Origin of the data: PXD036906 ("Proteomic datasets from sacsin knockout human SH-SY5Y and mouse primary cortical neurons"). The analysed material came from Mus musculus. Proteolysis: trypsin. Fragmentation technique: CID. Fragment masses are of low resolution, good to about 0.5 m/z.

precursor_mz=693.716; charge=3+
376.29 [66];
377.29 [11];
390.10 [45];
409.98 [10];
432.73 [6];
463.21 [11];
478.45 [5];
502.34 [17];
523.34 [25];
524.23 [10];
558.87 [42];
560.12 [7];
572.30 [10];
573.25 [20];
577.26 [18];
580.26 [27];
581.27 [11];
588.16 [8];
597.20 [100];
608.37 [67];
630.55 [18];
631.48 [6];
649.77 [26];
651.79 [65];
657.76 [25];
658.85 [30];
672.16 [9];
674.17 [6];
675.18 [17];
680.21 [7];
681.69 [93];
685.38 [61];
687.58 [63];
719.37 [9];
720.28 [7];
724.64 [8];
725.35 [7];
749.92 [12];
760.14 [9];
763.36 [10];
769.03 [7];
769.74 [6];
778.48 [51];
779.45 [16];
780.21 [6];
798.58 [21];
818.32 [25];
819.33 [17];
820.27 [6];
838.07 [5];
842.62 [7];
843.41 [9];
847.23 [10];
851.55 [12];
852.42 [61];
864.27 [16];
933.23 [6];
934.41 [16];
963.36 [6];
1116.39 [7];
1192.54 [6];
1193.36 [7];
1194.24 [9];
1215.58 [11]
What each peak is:
608.37 b(9)²⁺
376.29 y(1)
852.42 b(14)²⁺
685.38 b(11)-H2O²⁺
558.87 b(8)²⁺
658.85 b(10)²⁺
577.26 y(3)
502.34 b(7)²⁺
864.27 y(6)
463.21 y(2)
377.29 y(1)+i
1215.58 b(9)
763.36 y(5)
843.41 b(14)-H2O²⁺
719.37 b(4)
432.73 y(6)²⁺
963.36 y(7)
Potential peptides:
- [+229.1629]-TAMWGNLLVTADNSK[+229.1629] (confident)
Molecular formula: C86[13C]8H153N21[15N]2O27S
Bond coverage: 8 of 14
Source protein: Sodium-driven chloride bicarbonate exchanger (Slc4a10, Q5DTL9)
Protein positions: 1091-1105